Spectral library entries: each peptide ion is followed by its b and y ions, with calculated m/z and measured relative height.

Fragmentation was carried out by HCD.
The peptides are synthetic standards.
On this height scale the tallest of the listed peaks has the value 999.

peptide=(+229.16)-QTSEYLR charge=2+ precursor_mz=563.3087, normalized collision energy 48
175.12 999 y1
288.20 100 y2
358.23 310 b1
451.27 230 y3
459.28 200 b2
546.31 280 b3
580.31 30 y4
667.34 70 y5
675.35 589 b4
768.39 70 y6
838.41 90 b5

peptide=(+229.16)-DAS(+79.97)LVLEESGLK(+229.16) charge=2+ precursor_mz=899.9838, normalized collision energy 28
345.20 450 b1
376.28 729 y1
416.23 290 b2
489.36 80 y2
546.38 280 y3
633.41 470 y4
762.46 400 y5
795.39 490 b5
891.50 999 y6
908.47 190 b6
1004.58 819 y7
1103.65 270 y8
1166.55 100 b8
1216.73 310 y9
1383.73 70 y10
1423.69 100 b11
1454.77 100 y11

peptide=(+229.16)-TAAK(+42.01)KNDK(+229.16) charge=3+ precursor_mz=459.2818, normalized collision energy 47
322.20 10 b4 2+
331.22 30 b1
376.28 999 y1
402.26 30 b2
473.29 110 b3
487.80 20 y6 2+
491.30 260 y2
605.35 400 y3
643.40 20 b4
733.44 30 y4
974.58 30 y6
1045.62 30 y7

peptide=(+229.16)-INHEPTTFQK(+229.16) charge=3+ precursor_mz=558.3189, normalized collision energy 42
297.68 250 b3 2+
326.21 10 y3 2+
343.25 230 b1
362.20 170 b4 2+
376.28 450 y1
410.73 70 b5 2+
457.30 999 b2
504.33 360 y2
594.36 380 b3
651.40 250 y3
723.40 230 b4
752.45 190 y4
853.50 90 y5
950.55 100 y6

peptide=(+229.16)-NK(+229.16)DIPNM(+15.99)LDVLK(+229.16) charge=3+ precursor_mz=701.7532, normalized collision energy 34
344.21 10 b1
351.24 20 b2 2+
376.28 240 y1
408.75 999 b3 2+
465.29 380 b4 2+
489.36 250 y2
513.82 60 b5 2+
570.84 240 b6 2+
587.84 70 y8 2+
588.43 230 y3
644.36 160 b7 2+
700.90 70 b8 2+
701.89 100 y10 2+
703.46 250 y4
758.42 120 b9 2+
807.95 40 b10 2+
864.49 10 b11 2+
929.58 110 b4
963.57 20 y6
1140.68 10 b6
1174.67 30 y8
1287.75 10 y9

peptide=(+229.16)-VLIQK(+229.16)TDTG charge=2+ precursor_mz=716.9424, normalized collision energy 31
329.24 230 b1
442.32 210 b2
520.87 110 b5 2+
555.41 130 b3
571.39 90 b6 2+
628.90 999 b7 2+
679.43 80 b8 2+
683.47 80 b4
750.42 120 y5
878.48 150 y6
991.56 190 y7
1104.65 330 y8

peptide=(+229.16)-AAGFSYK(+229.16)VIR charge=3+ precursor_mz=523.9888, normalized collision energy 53
175.12 999 y1
288.20 120 y2
301.21 529 b1
372.24 360 b2
372.77 10 y4 2+
387.27 100 y3
429.27 639 b3
576.33 260 b4
592.35 40 b7 2+
635.38 80 y9 2+
663.37 200 b5
826.43 40 b6
994.62 20 y6

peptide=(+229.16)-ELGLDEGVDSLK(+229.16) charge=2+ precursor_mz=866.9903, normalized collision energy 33
359.21 699 b1
376.28 769 y1
472.30 330 b2
489.36 170 y2
529.32 280 b3
576.39 999 y3
642.40 170 b4
691.42 260 y4
757.43 889 b5
847.51 310 y6
886.47 280 b6
943.49 190 b7
976.55 460 y7
1042.56 100 b8
1091.58 220 y8
1157.59 679 b9
1204.66 60 y9
1244.62 110 b10
1261.68 240 y10
1357.70 60 b11
1374.77 160 y11

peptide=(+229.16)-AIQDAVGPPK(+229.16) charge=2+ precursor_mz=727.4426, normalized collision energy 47
301.21 929 b1
376.28 390 y1
414.29 330 b2
473.33 400 y2
542.35 150 b3
570.38 250 y3
627.40 370 y4
657.38 999 b4
726.47 40 y5
728.41 270 b5
797.51 40 y6
827.48 60 b6
884.50 70 b7